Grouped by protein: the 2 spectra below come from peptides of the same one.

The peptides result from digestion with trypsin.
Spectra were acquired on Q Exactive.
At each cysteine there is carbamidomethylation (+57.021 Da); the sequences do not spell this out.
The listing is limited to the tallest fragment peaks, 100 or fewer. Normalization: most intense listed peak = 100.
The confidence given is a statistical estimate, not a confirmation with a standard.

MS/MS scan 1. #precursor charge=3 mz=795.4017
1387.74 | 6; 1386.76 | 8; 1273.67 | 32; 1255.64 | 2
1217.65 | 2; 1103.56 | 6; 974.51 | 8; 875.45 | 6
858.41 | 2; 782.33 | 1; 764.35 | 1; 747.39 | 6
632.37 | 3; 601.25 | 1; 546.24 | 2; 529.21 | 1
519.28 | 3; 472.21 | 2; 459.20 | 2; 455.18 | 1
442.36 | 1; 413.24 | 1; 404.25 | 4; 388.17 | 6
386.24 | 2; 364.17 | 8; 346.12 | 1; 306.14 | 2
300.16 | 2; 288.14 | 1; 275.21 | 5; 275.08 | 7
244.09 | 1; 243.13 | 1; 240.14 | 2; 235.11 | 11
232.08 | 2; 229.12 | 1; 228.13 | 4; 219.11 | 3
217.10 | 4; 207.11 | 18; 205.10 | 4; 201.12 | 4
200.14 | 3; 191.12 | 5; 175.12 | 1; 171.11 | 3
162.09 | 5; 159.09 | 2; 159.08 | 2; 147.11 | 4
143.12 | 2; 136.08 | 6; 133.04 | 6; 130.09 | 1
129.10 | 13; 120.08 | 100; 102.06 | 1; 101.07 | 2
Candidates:
#1 FSFASACNLLGLEVQDLDEKK, 0.99
What each peak is:
m/z 101.07: immonium Q
m/z 102.06: immonium E
m/z 120.08: immonium F
m/z 129.10: y1-18
m/z 130.09: y1-17
m/z 133.04: immonium C(cam)
m/z 143.12: LG-28 internal
m/z 147.11: y1
m/z 159.08: AS internal
m/z 171.11: LG internal
m/z 191.12: FA-28 internal
m/z 200.14: NL-28 internal
m/z 201.12: EV-28 internal
m/z 207.11: a2
m/z 217.10: b2-18
m/z 219.11: FA internal
m/z 228.13: NL internal
m/z 229.12: EV internal
m/z 232.08: AC internal
m/z 235.11: b2
m/z 243.13: LE internal
m/z 244.09: QD internal
m/z 275.08: CN internal
m/z 275.21: y2
m/z 288.14: SFA-18 internal
m/z 300.16: GLE internal
m/z 306.14: SFA internal
m/z 346.12: ACN internal
m/z 364.17: b3-18
m/z 386.24: y3-18
m/z 388.17: CNL internal
m/z 404.25: y3
m/z 459.20: ACNL internal
m/z 472.21: EVQD internal
m/z 519.28: y4
m/z 632.37: y5
m/z 747.39: y6
m/z 858.41: y7-17
m/z 875.45: y7
m/z 1103.56: y9
m/z 1255.64: y11-18
m/z 1273.67: y11

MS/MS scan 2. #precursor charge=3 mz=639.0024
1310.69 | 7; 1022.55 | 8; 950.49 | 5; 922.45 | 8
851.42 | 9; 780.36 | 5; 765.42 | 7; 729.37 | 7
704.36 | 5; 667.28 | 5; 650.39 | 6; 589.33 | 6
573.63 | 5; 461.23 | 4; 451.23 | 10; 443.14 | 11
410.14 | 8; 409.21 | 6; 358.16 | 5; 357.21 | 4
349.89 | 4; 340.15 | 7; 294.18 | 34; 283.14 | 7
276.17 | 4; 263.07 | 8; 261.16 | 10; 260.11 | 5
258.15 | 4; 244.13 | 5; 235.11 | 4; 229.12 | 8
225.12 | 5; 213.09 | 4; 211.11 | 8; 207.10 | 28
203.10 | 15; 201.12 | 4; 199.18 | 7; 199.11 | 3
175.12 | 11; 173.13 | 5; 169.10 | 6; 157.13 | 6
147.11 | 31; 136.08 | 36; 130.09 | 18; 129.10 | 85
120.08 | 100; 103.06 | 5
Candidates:
#1 M(ox)DFKELIGSLDKLDFK, 0.99
What each peak is:
m/z 120.08: immonium F
m/z 129.10: y1-18
m/z 130.09: y1-17
m/z 147.11: y1
m/z 258.15: IGS internal
m/z 263.07: b2
m/z 276.17: y2-18
m/z 294.18: y2
m/z 357.21: LDK internal
m/z 409.21: y3
m/z 410.14: b3
m/z 650.39: y5
m/z 667.28: b5
m/z 765.42: y6
m/z 780.36: b6
m/z 1022.55: y9

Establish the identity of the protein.
Knotted carbamoyltransferase YgeW (ygeW, A0A0B7GWW4, Treponema phagedenis).

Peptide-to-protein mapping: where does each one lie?
MDFKELIGSLDKLDFK (1-16), FSFASACNLLGLEVQDLDEKK (75-95).

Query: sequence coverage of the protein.
Of 397 residues, they cover 37 (9%).